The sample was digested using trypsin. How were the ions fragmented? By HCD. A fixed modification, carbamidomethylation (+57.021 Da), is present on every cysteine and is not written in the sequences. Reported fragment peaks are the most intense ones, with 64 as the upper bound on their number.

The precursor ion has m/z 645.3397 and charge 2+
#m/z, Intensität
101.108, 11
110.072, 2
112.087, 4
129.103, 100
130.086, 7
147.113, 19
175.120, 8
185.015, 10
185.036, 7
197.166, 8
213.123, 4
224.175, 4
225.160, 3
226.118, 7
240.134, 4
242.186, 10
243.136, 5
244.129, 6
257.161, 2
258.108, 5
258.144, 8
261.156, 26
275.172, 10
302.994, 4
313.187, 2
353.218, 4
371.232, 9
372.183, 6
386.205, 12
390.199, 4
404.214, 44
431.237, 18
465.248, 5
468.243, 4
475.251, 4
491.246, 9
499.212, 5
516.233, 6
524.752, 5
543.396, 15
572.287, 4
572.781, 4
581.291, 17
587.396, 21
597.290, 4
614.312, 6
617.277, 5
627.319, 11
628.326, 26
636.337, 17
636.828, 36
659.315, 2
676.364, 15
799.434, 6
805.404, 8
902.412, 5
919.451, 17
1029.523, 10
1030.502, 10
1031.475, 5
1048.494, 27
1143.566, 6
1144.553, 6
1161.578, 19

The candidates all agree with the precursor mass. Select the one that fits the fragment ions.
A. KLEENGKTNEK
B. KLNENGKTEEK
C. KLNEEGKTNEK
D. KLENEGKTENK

Answer: D, KLENEGKTENK. b and y ions matched in the spectrum: 15 for A, 9 for B, 14 for C and 18 for D.

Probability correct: 99%
Matched peaks: a1 (101.108), y1-H2O (129.103), y1-NH3 (130.086), y1 (147.113), b2-H2O (224.175), b2-NH3 (225.160), b2 (242.186), int(LE) (243.136), y2-NH3 (244.129), y2 (261.156), b3-H2O (353.218), b3 (371.232), y3 (390.199), b4-NH3 (468.243), y4 (491.246), y9-NH3^2 (516.233), y9^2 (524.752), b10^2 (572.287), y10-NH3^2 (572.781), y10^2 (581.291), b5-NH3 (597.290), b5 (614.312), p-H2O^2 (636.337), p-NH3^2 (636.828), y6 (676.364), b7 (799.434), y7 (805.404), y8 (919.451), b9 (1029.523), y9-NH3 (1031.475), y9 (1048.494), b10 (1143.566), y10-NH3 (1144.553), y10 (1161.578)